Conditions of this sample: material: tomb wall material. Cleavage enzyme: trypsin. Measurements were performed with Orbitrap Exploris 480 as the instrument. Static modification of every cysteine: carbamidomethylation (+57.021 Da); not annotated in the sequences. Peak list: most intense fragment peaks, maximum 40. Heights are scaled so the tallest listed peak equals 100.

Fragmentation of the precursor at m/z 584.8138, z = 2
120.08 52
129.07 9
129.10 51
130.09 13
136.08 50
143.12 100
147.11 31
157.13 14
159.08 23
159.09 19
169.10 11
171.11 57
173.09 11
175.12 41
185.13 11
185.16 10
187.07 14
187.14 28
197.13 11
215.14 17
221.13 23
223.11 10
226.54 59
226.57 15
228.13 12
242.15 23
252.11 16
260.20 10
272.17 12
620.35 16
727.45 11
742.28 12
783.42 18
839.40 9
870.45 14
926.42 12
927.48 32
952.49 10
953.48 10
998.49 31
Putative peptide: GLAGSYSSSVLK
Conf.: firm
PTMs: none
Elemental formula: C51H85N13O18
Precursor error: -0.4 ppm
Explained intensity: 48%
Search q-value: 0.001
Order taken from the database: G1-L2, S7-V10
Peaks accounted for: 147.11 [y1]; 260.20 [y2]; 620.35 [y6]; 783.42 [y7]; 870.45 [y8]; 927.48 [y9]; 998.49 [y10]; 171.11 [b2]; 242.15 [b3]; 129.10 [y1-H2O]; 130.09 [y1-NH3]; 143.12 [a2]; 136.08 [Imm-Y]